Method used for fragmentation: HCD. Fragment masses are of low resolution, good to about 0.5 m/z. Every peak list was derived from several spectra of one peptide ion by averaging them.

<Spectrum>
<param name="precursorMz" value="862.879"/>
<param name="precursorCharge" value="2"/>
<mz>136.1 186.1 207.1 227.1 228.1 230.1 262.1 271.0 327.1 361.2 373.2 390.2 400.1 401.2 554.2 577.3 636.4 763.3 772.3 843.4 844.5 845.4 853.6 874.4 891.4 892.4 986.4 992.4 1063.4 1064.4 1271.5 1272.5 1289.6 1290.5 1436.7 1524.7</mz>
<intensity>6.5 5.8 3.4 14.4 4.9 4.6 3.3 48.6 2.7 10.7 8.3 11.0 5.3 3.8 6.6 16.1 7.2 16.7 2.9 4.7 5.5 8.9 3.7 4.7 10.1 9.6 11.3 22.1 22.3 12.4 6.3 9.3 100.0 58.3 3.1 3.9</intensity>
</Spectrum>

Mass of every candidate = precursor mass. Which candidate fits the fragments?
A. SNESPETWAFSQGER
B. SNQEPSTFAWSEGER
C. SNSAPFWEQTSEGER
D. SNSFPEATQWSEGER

Candidate D, SNSFPEATQWSEGER.

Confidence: confident, 99%
Matched peaks: [(271.0, "b3-18"), (361.2, "y3"), (577.3, "y5"), (636.4, "y11-18^2"), (763.3, "y6"), (874.4, "y7-17"), (891.4, "y7"), (992.4, "y8"), (1063.4, "y9"), (1064.4, "y9 iso1"), (1271.5, "y11-18"), (1272.5, "y11-17"), (1289.6, "y11"), (1290.5, "y11 iso1"), (1436.7, "y12")]